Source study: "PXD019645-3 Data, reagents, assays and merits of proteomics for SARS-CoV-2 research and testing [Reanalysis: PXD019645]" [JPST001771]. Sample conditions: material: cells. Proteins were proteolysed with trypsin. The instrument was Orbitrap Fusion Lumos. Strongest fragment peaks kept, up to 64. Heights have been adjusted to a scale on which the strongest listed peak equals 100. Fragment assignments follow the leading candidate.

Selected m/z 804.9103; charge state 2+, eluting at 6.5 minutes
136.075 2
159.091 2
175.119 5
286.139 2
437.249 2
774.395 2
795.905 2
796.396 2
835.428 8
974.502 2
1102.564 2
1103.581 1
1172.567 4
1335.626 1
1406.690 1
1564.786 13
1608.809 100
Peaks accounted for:
175.119	y(1) +R
437.249	y(3) +YV
835.428	y(7)
774.395	b(6)
1172.567	b(10)
1335.626	b(11) +Y
974.502	y(8)-NH3
1102.564	y(9)-NH3
286.139	b(3)-H2O
795.905	prec-H2O++
796.396	prec-NH3++
1608.809	prec
136.075	Imm-Y
159.091	Imm-W
Sequence: TTTWQRPTAEYVR - 90%
Precursor error: +0.3 ppm | Backbone bonds with an ion: 4 of 12 | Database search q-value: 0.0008 | Observed mass: 1607.806 Da | Order not fixed by the main ion series: T1-R6, P7-E10